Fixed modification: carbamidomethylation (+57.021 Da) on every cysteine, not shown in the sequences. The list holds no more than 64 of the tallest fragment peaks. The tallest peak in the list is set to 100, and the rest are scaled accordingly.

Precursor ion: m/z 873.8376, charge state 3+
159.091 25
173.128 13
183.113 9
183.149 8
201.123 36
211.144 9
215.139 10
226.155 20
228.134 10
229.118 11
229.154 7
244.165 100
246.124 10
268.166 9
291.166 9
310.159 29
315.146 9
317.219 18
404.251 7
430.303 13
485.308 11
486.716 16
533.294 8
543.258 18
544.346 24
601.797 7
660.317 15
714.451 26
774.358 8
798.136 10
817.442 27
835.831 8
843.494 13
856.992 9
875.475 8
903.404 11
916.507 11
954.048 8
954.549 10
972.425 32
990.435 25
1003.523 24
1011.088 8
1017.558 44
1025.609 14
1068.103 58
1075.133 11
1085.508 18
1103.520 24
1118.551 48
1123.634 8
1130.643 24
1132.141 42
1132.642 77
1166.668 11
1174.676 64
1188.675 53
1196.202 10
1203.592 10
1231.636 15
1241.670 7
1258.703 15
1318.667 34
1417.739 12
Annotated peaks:
| m/z | ion |
|---|---|
| 244.165 | y2 |
| 485.308 | y4 |
| 1025.609 | y17^2 |
| 1196.202 | y20^2 |
| 229.118 | b2 |
| 856.992 | b14^2 |
| 1068.103 | b18^2 |
| 1132.141 | b19^2 |
| 1188.675 | b20^2 |
| 226.155 | y2-H2O |
| 201.123 | a2 |
| 1132.642 | b19^2 M+1 |
Peptide: DLQNVNITLRILYRPIPDQLPK (confidence 0.90)
Modified residues: none; Theoretical neutral mass: 2618.4908 Da; Error: +0.1 ppm; Cleavages seen: 6 of 21; Order not shown by the fragments: D1-L2, Q3-V5, N6-R14, P15-D18, P21-K22

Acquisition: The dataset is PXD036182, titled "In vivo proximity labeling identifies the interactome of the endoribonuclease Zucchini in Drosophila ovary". The sample under study is from Drosophila melanogaster. Sample conditions: material: ovary; genotype: transgenic Zucchini-TurboID; treatment: bait: Zucchini-TurboID; extract: streptavidin-enriched biotinylated peptides. The peptides come from proteins digested with trypsin. For these measurements the instrument was Orbitrap Eclipse and fragmentation was done by HCD.